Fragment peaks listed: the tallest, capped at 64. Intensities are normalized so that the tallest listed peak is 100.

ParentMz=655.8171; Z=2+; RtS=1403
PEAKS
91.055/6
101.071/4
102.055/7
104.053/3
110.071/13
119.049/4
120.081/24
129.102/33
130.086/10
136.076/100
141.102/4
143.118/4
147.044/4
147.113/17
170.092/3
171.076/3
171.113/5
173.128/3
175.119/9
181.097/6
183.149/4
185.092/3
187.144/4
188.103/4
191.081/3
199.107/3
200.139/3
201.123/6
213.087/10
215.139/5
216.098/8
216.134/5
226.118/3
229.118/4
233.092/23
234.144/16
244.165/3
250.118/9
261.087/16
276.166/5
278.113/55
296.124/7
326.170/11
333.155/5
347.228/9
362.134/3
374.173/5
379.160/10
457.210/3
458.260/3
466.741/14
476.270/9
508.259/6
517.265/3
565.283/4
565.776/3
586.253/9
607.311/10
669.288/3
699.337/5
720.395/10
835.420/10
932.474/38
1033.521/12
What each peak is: Imm-E = 102.055, Imm-M = 104.053, y1-H2O+ = 129.102, y1-NH3+ = 130.086, Imm-Y = 136.076, y1+ = 147.113, internal-TP-CO = 171.113, internal-LS-CO = 173.128, internal-TP-H2O = 181.097, internal-PD-CO = 185.092, internal-NT-CO = 188.103, internal-TP = 199.107, internal-LS = 201.123, internal-PD = 213.087, internal-NT = 216.098, y2-H2O+ = 216.134, internal-DL = 229.118, y2+ = 234.144, a2+ = 250.118, b2-NH3+ = 261.087, b2+ = 278.113, internal-PDL = 326.170, y3+ = 347.228, b3-NH3+ = 362.134, internal-LME = 374.173, b3+ = 379.160, internal-PDLM = 457.210, y4-H2O+ = 458.260, y8++ = 466.741, y4+ = 476.270, y9-H2O++ = 508.259, y9++ = 517.265, y10-H2O++ = 565.283, y10-NH3++ = 565.776, internal-PDLME = 586.253, y5+ = 607.311, internal-PDLMEL = 699.337, y6+ = 720.395, y7+ = 835.420, y8+ = 932.474, y9+ = 1033.521
Candidate: YNTPDLMELSK
Match confidence: firm
Alternative assignments: none close
Mods: none
Chemical formula: C57H91N13O20S
Theoretical neutral mass: 1309.6224 Da
Mass error: -2.1 ppm
Bonds covered: 9 of 10

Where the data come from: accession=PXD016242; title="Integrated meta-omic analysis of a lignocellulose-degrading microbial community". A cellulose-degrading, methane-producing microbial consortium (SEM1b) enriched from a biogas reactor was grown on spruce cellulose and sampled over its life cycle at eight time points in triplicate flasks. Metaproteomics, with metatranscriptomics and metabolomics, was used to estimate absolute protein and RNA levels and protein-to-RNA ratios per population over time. The protein sample was treated with trypsin for digestion. Recorded with HCD fragmentation (instrument: Q Exactive).